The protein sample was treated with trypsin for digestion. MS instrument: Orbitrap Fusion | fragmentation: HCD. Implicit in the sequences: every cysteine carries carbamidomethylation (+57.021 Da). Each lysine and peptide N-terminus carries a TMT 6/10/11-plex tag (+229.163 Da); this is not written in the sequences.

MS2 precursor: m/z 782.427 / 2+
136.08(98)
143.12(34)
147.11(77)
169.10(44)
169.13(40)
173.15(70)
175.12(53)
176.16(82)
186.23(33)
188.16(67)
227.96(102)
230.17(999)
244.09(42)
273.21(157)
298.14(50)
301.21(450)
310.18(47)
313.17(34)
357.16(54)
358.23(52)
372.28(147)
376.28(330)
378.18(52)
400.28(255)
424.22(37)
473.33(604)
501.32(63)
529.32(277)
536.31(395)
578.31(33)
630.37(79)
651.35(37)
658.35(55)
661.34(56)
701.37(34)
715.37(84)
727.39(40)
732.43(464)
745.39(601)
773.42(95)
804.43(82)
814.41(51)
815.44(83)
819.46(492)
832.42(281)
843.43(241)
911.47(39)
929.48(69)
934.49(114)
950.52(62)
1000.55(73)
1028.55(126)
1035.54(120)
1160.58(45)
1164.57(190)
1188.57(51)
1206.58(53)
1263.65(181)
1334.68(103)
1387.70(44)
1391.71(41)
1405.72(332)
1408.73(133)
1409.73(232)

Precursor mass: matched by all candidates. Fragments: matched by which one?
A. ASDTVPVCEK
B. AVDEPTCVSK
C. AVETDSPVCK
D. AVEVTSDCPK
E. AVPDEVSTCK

Answer: C (AVETDSPVCK).

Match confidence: 99%
Ions assigned: 230.17 -> whole tag, 745.39 -> b5, 819.46 -> y5, 732.43 -> y4, 301.21 -> b1, 536.31 -> y2, 376.28 -> y1, 832.42 -> b6, 529.32 -> b3, 400.28 -> b2, 1164.57 -> y8, 1263.65 -> y9, 273.21 -> a1, 372.28 -> a2, 1028.55 -> b8, 1035.54 -> y7, 934.49 -> y6, 773.42 -> parent-H2O 2+, 804.43 -> a6, 630.37 -> b4, 1000.55 -> a8, 929.48 -> b7, 501.32 -> a3, 357.16 -> PVC internal, 1188.57 -> b9, 814.41 -> b6-H2O, 1160.58 -> a9, 727.39 -> b5-H2O, 911.47 -> b7-H2O